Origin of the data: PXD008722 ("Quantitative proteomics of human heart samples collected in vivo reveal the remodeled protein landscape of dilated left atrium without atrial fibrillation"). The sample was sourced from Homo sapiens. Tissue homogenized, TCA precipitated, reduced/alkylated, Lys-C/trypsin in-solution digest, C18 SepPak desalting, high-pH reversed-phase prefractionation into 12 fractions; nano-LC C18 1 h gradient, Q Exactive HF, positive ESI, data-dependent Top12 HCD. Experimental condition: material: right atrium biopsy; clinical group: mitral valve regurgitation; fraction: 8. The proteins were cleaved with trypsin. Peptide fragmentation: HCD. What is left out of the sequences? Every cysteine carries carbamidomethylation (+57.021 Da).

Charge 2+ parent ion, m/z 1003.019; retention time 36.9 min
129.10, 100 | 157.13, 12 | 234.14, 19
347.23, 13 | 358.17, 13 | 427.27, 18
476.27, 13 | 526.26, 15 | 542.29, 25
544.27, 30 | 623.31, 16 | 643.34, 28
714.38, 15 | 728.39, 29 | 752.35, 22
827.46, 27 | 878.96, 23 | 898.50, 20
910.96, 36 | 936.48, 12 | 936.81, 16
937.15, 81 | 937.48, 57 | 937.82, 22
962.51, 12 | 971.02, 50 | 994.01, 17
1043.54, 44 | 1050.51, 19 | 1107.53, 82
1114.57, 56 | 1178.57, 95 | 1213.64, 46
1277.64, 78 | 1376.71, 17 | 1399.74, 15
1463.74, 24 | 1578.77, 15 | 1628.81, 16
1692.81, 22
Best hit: AIKNDSVVAGGGAIEM[Oxidation]ELSK
Est. probability: 99%
Could also be: none
Theoretical neutral mass: 2004.0198 Da
Matched intensity: 78%
Cleavages seen: 15 of 19
Protein: T-complex protein 1 subunit eta (CCT7, Q99832)
Species: Homo sapiens
Observed mass: 2004.023 Da
Residues the ladder does not order: A1-I2, A13-I14, S19-K20
Assigned peaks:
129.10, 100 y1-H2O | 157.13, 12 a2 | 234.14, 19 y2
347.23, 13 y3 | 358.17, 13 int. KND | 427.27, 18 b4
476.27, 13 y4 | 526.26, 15 none | 542.29, 25 b5
544.27, 30 none | 623.31, 16 y5 | 643.34, 28 none
714.38, 15 none | 728.39, 29 b7 | 752.35, 22 y6
827.46, 27 b8 | 878.96, 23 y18-CH4SO^2 | 898.50, 20 b9
910.96, 36 y18^2 | 936.48, 12 y8 | 936.81, 16 none
937.15, 81 none | 937.48, 57 none | 937.82, 22 none
962.51, 12 none | 971.02, 50 p-CH4SO^2 | 994.01, 17 p-H2O^2
1043.54, 44 y11-CH4SO | 1050.51, 19 y10 | 1107.53, 82 y11
1114.57, 56 y12-CH4SO | 1178.57, 95 y12 | 1213.64, 46 y13-CH4SO
1277.64, 78 y13 | 1376.71, 17 y14 | 1399.74, 15 y15-CH4SO
1463.74, 24 y15 | 1578.77, 15 y16 | 1628.81, 16 y17-CH4SO
1692.81, 22 y17